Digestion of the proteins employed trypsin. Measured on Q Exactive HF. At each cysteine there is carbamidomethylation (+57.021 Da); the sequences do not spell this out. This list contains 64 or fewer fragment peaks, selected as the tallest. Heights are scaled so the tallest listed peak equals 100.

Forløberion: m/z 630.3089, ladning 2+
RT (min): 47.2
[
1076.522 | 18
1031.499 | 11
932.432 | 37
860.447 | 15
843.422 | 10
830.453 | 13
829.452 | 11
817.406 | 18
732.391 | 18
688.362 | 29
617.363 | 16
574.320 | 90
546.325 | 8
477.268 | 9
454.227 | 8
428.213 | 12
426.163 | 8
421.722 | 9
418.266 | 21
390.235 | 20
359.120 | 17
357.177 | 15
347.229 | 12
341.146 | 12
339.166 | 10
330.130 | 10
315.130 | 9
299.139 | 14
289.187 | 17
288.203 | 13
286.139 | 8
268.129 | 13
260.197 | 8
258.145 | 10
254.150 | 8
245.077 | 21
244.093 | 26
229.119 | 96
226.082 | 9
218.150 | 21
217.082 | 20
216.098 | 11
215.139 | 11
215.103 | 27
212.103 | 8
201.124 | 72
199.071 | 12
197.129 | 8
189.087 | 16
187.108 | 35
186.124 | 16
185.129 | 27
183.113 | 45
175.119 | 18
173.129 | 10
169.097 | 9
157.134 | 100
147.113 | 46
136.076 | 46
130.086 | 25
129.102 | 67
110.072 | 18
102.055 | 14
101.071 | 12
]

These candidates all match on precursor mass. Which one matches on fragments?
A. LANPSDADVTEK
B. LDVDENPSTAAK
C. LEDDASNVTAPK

B, which is LDVDENPSTAAK.

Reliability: 99%
Fragment assignments: [(102.06, "E immonium"), (129.10, "y1-H2O"), (130.09, "y1-NH3"), (147.11, "y1"), (201.12, "a2"), (218.15, "y2"), (229.12, "b2"), (268.13, "int PST-H2O"), (286.14, "int PST"), (289.19, "y3"), (330.13, "int DVD"), (341.15, "int ENP"), (357.18, "int PSTA"), (359.12, "int DEN"), (390.24, "y4"), (428.21, "int PSTAA"), (477.27, "y5"), (574.32, "y6"), (688.36, "y7"), (817.41, "y8"), (932.43, "y9"), (1031.50, "y10")]